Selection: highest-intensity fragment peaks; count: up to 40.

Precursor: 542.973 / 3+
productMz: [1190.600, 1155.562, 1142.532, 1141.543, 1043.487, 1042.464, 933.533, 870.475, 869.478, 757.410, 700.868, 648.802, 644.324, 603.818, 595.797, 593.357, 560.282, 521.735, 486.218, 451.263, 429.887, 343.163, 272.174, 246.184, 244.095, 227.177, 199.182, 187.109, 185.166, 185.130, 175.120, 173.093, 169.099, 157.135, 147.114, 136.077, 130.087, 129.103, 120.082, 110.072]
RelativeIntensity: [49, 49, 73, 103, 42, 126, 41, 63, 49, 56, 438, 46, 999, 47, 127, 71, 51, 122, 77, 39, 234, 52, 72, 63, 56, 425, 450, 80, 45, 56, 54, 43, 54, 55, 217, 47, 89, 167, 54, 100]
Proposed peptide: LLLPAAGEREEMAVK [0.99]
Modified residues: none
Molecular formula: C71H123N19O22S
Bond coverage: 7 of 14
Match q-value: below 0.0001
Source protein: CO dehydrogenase flavoprotein-like, FAD-binding, subdomain 2 (DEACI_0106, A0A8S0VVH4)
Precursor neutral mass: 1625.897 Da
Order not shown by the fragments: A6-A13
Fragment ions: 147.11: y1, 246.18: y2, 560.28: y10^2, 1190.60: y11, 595.80: y11^2, 644.32: y12^2, 429.89: y12^3, 700.87: y13^2, 757.41: y14^2, 227.18: b2, 129.10: y1-H2O, 130.09: y1-NH3, 199.18: a2, 169.10: internal PA

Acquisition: Origin (species): Acididesulfobacillus acetoxydans. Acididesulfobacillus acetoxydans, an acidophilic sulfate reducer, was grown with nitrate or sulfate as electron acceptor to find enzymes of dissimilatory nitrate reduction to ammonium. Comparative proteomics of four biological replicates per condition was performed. Recorded for this sample: strain: DSM 29876; material: cells; medium: anoxic basal medium with glycerol and yeast extract; time: mid-exponential phase; treatment: nitrate as electron acceptor (20 mM nitrate). The digestion used trypsin. The spectra come from Orbitrap Exploris 480, and fragmentation was by HCD.